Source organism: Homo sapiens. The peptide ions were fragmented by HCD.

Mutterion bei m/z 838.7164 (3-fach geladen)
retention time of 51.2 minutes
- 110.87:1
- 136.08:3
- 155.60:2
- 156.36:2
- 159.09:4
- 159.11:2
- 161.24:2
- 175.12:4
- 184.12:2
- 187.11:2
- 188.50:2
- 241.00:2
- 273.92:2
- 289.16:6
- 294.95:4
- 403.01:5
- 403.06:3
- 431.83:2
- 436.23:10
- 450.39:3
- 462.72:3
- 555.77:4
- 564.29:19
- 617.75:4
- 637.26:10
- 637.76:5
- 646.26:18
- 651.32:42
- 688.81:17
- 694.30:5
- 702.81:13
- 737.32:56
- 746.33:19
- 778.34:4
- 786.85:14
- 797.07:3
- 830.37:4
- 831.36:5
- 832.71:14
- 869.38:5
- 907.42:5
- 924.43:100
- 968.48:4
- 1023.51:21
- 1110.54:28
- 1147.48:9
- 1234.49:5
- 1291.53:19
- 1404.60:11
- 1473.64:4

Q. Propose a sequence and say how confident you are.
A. NNSSSHLEDYSGLSVSWSQFNR (confidence 99%)

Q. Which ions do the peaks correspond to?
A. 924.43 -> y7; 737.32 -> b14-H2O++; 651.32 -> y5; 1110.54 -> y9; 1023.51 -> y8; 564.29 -> y4; 746.33 -> b14++; 1291.53 -> b12; 646.26 -> b12++; 832.71 -> prec-H2O+++; 786.85 -> b15-H2O++; 702.81 -> b13++; 1404.60 -> b13; 436.23 -> y3; 637.26 -> b12-H2O++; 1147.48 -> b10; 289.16 -> y2; 694.30 -> b13-NH3++; 637.76 -> b12-NH3++; 907.42 -> y7-NH3; 1234.49 -> b11; 869.38 -> b8; 617.75 -> b11++; 555.77 -> y9++; 175.12 -> y1; 159.09 -> imm(W); 1473.64 -> b14-H2O; 830.37 -> b16-H2O++; 136.08 -> imm(Y); 462.72 -> y7++; 187.11 -> internal-SV; 159.11 -> internal-SV-CO